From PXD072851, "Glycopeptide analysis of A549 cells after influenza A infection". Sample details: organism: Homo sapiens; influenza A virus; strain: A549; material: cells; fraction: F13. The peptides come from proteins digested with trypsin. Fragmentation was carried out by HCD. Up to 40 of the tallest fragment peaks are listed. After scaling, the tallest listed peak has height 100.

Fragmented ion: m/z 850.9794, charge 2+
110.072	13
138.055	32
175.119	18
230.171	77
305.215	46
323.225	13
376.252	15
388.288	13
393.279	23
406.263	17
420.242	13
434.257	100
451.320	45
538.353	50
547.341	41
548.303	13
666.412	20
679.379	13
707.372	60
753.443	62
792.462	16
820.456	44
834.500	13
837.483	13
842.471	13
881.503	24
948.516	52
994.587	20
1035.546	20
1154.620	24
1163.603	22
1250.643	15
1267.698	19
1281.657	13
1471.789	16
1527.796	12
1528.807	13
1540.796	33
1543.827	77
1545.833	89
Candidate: (tmtpro)-EIC(cam)LQSQSK(tmtpro) 99%
Theoretical neutral mass: 1699.9424 Da | Mass error: +1.1 ppm | Matched intensity: 59% | Protein: Anillin (ANLN, Q9NQW6) | Species: Homo sapiens | Measured neutral mass: 1699.944 Da
Assigned peaks: y1+ = 451.32 | y2+ = 538.35 | y3+ = 666.41 | y4+ = 753.44 | y5+ = 881.50 | y6+ = 994.59 | y7+ = 1154.62 | y8+ = 1267.70 | b1+ = 434.26 | b2+ = 547.34 | b3+ = 707.37 | b4+ = 820.46 | b5+ = 948.52 | b6+ = 1035.55 | b7+ = 1163.60 | b8+ = 1250.64 | a1+ = 406.26 | a3+ = 679.38 | a4+ = 792.46 | precursor-NH3++ = 842.47 | whole tag = 305.22